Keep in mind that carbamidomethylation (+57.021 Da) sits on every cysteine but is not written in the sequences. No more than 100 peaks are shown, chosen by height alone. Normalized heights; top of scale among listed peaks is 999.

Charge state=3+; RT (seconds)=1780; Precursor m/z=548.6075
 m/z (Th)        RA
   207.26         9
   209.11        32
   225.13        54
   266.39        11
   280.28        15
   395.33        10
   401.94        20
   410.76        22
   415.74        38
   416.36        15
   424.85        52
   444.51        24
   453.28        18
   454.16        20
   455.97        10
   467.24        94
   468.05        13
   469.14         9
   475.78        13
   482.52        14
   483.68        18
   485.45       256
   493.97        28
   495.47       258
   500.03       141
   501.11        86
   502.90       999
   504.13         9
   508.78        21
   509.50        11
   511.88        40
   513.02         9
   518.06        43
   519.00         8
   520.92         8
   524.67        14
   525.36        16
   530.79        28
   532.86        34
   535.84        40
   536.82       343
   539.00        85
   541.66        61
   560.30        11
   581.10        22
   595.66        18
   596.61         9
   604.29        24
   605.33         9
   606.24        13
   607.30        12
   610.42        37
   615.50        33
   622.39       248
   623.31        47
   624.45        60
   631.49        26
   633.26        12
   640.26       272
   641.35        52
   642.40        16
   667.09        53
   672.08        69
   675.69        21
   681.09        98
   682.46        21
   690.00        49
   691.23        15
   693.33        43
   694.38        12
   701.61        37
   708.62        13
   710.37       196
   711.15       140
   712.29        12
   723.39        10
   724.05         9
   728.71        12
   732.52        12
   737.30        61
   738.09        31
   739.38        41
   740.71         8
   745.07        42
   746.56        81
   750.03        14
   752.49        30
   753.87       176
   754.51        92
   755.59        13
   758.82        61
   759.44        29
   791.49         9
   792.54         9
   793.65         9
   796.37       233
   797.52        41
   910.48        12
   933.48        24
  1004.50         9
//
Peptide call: HSSAAADAHGEGSSLLK(+6)
Confidence: 99%
Modified residues: a heavy SILAC label on K17 | Monoisotopic mass: 1642.8006 Da | Mass error: +0.0 ppm | Protein: Oxidation resistance protein 1 (Oxr1, Q4KMM3) | Order taken from the database: A6-D7, G12-L15
Interpreted peaks: 610.42 (y6), 739.38 (y7 +E), 796.37 (y8 +G), 933.48 (y9 +H), 467.24 (y9++), 502.90 (y10++ +A), 631.49 (y13++ +AAD), 667.09 (y14++ +A), 710.37 (y15++ +S), 753.87 (y16++ +S), 225.13 (b2 +HS), 454.16 (b5 +SAA), 640.26 (b7 +AD), 424.85 (b9++ +AH), 690.00 (b15++), 746.56 (b16++ +L), 681.09 (b15-H2O++), 622.39 (y13-H2O++ or b7-H2O), 641.35 (b7 iso1), 797.52 (y8 iso1)

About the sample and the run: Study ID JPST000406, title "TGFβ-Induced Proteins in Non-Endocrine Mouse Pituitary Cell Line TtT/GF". The sample was sourced from Mus musculus. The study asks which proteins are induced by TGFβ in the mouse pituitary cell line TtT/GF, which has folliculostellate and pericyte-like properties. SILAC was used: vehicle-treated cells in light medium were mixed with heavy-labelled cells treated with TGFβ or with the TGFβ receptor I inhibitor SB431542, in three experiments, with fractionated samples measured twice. The enzyme used for digestion was trypsin. Measurements were performed with LTQ Orbitrap as the instrument. Low-resolution MS/MS; allow 0.5 m/z on fragment masses.